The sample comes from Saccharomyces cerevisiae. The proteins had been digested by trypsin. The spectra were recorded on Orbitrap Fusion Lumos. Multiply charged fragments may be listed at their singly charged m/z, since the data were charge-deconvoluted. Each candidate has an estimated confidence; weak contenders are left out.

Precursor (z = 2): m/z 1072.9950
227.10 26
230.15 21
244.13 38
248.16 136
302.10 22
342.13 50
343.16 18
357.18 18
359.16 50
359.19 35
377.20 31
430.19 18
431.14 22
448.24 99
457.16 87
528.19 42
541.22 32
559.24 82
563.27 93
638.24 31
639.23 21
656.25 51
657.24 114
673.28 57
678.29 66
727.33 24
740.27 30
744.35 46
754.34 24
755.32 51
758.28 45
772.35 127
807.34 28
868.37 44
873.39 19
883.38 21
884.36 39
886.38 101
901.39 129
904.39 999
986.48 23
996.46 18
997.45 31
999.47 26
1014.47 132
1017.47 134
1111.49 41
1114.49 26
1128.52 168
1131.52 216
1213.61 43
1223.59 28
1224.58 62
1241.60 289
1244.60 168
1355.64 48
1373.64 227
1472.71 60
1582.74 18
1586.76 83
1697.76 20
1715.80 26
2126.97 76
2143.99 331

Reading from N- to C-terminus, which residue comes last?
It is lysine (K).

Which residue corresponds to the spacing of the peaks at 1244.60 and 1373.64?
A gap of 129.04 fits glutamate (E), residue mass 129.04.

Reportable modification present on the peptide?
No modifications to list.

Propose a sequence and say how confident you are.
KDDAENVEINIPEDDAETK
Probability correct: 99%

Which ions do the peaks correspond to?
{"b2-NH3": 227.10, "y2-H2O": 230.15, "b2": 244.13, "y2": 248.16, "internal DDA": 302.10, "b3-NH3": 342.13, "internal ENV": 343.16, "internal EIN": 357.18, "b3": 359.16, "y3-H2O": 359.19, "y3": 377.20, "b4": 430.19, "internal DDAE": 431.14, "y4": 448.24, "internal PEDD": 457.16, "internal PEDDA": 528.19, "b5-H2O": 541.22, "b5": 559.24, "y5": 563.27, "b6-NH3": 656.25, "internal PEDDAE": 657.24, "b6": 673.28, "y6": 678.29, "a7": 744.35, "b7-H2O": 754.34, "b7-NH3": 755.32, "b7": 772.35, "y7": 807.34, "a8": 873.39, "b8-H2O": 883.38, "b8-NH3": 884.36, "y8-H2O": 886.38, "b8": 901.39, "y8": 904.39, "a9": 986.48, "b9-H2O": 996.46, "b9-NH3": 997.45, "y9-H2O": 999.47, "b9": 1014.47, "y9": 1017.47, "b10-NH3": 1111.49, "y10-NH3": 1114.49, "b10": 1128.52, "y10": 1131.52, "a11": 1213.61, "b11-H2O": 1223.59, "b11-NH3": 1224.58, "b11": 1241.60, "y11": 1244.60, "y12-H2O": 1355.64, "y12": 1373.64, "y13": 1472.71, "b14": 1582.74, "y14": 1586.76, "b15": 1697.76, "y15": 1715.80}

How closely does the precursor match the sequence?
Using the theoretical m/z of 1072.9951, one obtains an error of -0.1 ppm.

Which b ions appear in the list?
b2, b3, b4, b5, b6, b7, b8, b9, b10, b11, b14 and b15.

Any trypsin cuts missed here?
Yes, 1: after K1.